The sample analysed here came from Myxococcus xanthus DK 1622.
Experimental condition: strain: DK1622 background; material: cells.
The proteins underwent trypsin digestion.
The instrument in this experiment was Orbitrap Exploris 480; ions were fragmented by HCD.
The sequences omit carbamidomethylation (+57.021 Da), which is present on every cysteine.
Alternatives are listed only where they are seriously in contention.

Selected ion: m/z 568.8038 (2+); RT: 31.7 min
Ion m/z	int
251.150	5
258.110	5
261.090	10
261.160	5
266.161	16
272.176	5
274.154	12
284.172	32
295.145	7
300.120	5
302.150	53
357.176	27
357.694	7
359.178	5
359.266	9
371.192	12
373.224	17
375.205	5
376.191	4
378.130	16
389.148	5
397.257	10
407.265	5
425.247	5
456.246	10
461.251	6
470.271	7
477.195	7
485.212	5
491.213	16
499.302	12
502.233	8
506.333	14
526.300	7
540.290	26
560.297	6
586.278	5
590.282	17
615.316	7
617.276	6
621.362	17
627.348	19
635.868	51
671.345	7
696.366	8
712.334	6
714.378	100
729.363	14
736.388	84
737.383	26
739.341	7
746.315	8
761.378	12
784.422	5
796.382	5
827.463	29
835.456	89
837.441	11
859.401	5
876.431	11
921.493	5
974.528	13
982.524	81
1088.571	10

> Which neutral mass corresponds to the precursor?
Subtract 1.00728 from the m/z and multiply the result by 2: 1135.593 Da.

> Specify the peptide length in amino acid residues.
10 residues long.

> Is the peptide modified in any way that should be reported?
Negative.

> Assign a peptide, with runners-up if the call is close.
GPFVDDFLVK (prob. 0.99)

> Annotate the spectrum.
y3 +LVK 359.27 | y4 +F 506.33 | y5 +D 621.36 | y6 +D 736.39 | y7 +V 835.46 | y8 +F 982.52 | y9²⁺ +P 540.29 | b3 +GPF 302.15 | a3 274.15 | internal DDF 378.13 | internal FVDD 477.20 | internal DDFL 491.21
Likely co-fragmented peptide: LQEMLNFISTEIHK/3 at m/z 568.30, with y2 284.17 | b3 371.19 | y3 397.26 | b4 502.23 | y4 526.30 | b5 615.32 | y5 627.35 | y6 714.38 | b6 729.36 | y7 827.46 | b7 876.43 | y8 974.53 | y9 1088.57